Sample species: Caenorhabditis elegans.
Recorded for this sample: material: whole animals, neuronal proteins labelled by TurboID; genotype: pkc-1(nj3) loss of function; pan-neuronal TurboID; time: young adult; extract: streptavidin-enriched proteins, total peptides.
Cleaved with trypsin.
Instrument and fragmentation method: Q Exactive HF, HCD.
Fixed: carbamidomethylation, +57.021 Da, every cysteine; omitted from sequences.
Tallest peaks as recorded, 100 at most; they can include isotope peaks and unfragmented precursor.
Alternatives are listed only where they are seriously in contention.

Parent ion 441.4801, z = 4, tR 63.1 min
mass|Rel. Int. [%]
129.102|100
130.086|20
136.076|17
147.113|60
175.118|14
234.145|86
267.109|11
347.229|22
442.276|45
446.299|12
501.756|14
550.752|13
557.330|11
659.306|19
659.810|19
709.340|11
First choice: KEVLEHEHDAEVISK
Probability: 90%
Runners-up: none
Formula: C76H123N21O27
Monoisotopic mass: 1761.8897 Da
Bond coverage: 5 of 14
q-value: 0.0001
Organism: Caenorhabditis elegans
Order not shown by the fragments: K1-H8, D9-E11
Fragment assignments: y(1)-H2O at 129.102; y(2) at 234.145; y(1) at 147.113; y(3) at 347.229; y(1)-NH3 at 130.086; b(11)++ isotope at 659.810; b(11)++ at 659.306; b(8)++ at 501.756; b(9)-NH3++ at 550.752; y(4) at 446.299; y(5)-H2O at 557.330; int EH at 267.109